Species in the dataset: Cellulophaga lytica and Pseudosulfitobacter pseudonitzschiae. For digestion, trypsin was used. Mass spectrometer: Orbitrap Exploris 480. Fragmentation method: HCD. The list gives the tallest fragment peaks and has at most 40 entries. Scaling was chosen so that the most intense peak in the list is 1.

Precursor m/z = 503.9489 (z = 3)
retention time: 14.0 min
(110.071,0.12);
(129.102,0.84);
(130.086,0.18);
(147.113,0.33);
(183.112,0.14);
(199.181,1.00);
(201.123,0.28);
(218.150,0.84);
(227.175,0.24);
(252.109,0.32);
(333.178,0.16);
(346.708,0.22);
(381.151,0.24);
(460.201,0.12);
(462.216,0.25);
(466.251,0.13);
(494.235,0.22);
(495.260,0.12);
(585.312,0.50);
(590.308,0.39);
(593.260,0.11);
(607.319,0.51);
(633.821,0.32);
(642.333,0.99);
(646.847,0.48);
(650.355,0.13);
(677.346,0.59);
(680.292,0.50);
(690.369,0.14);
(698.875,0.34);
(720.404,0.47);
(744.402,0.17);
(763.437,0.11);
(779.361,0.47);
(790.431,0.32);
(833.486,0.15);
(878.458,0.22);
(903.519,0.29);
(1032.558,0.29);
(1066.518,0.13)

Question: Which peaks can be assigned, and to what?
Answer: 110.071 Imm-H, 129.102 y1-H2O, 130.086 y1-NH3, 147.113 y1, 199.181 a2, 201.123 y2-NH3, 218.150 y2, 227.175 b2, 252.109 internal-NH, 333.178 y3, 381.151 internal-NHE, 460.201 internal-SKED, 462.216 y4, 466.251 y12(3+), 494.235 internal-INHE, 585.312 y10(2+), 607.319 b5, 633.821 y11-NH3(2+), 642.333 y11(2+), 646.847 b11(2+), 677.346 y6, 690.369 y12-NH3(2+), 698.875 y12(2+), 720.404 b6, 790.431 y7, 833.486 b7, 903.519 y8, 1032.558 y9

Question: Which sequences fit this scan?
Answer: LINHEILSKEDAK, 0.99